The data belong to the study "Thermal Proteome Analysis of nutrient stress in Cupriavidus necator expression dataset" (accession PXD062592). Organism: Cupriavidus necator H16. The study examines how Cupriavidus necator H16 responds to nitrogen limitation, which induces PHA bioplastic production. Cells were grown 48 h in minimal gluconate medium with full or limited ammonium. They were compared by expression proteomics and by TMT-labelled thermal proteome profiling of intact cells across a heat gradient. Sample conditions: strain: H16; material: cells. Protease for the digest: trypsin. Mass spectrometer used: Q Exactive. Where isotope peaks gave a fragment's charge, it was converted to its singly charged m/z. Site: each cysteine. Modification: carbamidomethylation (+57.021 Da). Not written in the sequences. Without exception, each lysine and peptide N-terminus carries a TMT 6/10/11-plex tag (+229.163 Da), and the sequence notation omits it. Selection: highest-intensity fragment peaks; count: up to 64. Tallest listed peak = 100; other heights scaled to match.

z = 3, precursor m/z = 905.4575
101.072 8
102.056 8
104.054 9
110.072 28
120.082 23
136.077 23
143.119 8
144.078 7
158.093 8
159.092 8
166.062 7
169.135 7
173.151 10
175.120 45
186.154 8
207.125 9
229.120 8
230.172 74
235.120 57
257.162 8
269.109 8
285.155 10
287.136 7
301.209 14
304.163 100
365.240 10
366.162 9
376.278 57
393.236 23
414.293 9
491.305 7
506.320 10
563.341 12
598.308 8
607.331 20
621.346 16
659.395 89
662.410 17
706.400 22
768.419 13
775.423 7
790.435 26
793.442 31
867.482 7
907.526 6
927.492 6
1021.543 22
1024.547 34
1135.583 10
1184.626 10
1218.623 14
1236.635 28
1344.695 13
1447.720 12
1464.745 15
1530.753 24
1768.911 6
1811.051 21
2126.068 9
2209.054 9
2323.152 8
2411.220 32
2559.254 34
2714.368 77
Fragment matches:
- 175.120: y1
- 304.163: y2
- 1344.695: y12
- 1530.753: y14
- 2209.054: y20
- 393.236: b1
- 506.320: b2
- 563.341: b3
- 662.410: b4
- 793.442: b5
- 1184.626: b8
- 1768.911: b13
- 2126.068: b17
- 2411.220: b20
- 158.093: y1-NH3
- 287.136: y2-NH3
- 365.240: a1
- 2714.368: precursor
- 101.072: immonium Q
- 102.056: immonium E
- 104.054: immonium M
- 136.077: immonium Y
- 230.172: intact tag
Leading candidate: YLGVMLYDADRIEQAASVADER, probability 99%
Mods: only the fixed ones | Elemental formula: C115[13C]4H189N30[15N]O39S | Calculated monoisotopic mass: 2713.3584 Da | Mass error: -2.9 ppm | Matched intensity: 44% | Backbone bonds with an ion: 11 of 21 | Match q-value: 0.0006 | Order not fixed by the main ion series: L6-D8, A9-D10, R11-E13, Q14-S17, V18-D20